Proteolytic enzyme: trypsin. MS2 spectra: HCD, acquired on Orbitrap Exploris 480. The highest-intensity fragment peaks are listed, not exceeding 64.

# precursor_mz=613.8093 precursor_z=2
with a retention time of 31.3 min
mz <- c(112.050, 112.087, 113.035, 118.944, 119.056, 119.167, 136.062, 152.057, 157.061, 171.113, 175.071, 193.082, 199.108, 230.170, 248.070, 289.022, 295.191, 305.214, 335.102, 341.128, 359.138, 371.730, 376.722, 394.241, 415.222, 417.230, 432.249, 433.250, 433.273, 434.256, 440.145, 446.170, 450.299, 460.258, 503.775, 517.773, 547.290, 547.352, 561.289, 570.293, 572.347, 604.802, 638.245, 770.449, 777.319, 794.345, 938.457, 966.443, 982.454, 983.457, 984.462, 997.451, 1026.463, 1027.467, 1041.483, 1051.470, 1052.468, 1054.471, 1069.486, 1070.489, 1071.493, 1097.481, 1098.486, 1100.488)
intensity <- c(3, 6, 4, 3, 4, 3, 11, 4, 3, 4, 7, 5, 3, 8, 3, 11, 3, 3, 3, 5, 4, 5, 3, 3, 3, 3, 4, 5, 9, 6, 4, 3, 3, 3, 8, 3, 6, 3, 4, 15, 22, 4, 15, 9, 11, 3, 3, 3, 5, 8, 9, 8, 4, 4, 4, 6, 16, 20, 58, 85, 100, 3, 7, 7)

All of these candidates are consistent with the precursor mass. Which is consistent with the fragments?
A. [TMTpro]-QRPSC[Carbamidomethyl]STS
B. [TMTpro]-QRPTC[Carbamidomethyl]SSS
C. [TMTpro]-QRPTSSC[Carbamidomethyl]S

It's B: [TMTpro]-QRPTC[Carbamidomethyl]SSS.

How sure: probable
Matched peaks:
  112.087 immonium R-NH3
  175.071 y2-H2O
  193.082 y2
  305.214 tag ion
  394.241 b4^2
  433.273 b1
  440.145 y4
  517.773 b6^2
  561.289 b7^2
  572.347 b2-NH3
  604.802 precursor-H2O^2
  638.245 y6
  770.449 b4-NH3
  777.319 y7-NH3
  794.345 y7